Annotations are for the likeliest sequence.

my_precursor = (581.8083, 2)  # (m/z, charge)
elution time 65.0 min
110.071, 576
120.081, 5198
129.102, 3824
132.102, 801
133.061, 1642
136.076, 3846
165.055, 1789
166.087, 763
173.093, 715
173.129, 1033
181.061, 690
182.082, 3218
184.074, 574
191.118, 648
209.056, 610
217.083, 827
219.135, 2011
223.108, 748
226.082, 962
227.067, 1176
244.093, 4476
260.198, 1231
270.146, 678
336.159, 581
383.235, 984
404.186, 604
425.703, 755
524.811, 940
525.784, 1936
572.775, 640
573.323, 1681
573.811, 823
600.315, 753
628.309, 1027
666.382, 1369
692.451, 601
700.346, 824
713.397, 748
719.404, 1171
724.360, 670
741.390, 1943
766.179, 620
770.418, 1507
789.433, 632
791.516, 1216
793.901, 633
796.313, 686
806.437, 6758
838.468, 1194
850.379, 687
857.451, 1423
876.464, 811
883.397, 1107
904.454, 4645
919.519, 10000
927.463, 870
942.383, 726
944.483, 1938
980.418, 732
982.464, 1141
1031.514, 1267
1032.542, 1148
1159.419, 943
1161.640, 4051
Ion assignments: 132.102 (y1), 219.135 (y2), 719.404 (y7), 806.437 (y8), 919.519 (y9), 244.093 (b2), 600.315 (b5), 713.397 (b6), 770.418 (b7), 857.451 (b8), 944.483 (b9), 1031.514 (b10), 226.082 (b2-H2O), 227.067 (b2-NH3), 927.463 (b9-NH3)
First choice: DQLSRLGSSSL, 99%
Modifications: none; Calculated monoisotopic mass: 1161.5990 Da; Precursor error: +2.6 ppm; Explained intensity: 36%; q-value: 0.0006; Protein match: SCY1-like protein 2 (SCYL2, Q6P3W7); Taxon: Homo sapiens; Neutral mass: 1161.602 Da

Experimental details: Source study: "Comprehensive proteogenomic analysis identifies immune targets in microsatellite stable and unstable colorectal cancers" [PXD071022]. The sample derives from Homo sapiens. Sample details: material: primary tumor tissue (colon); clinical group: colorectal adenocarcinoma; extract: HLA class I peptides (W6/32 immunoprecipitation). The analysis was done without digesting the sample with a protease. The mass spectrometer used for acquisition was Orbitrap Ascend.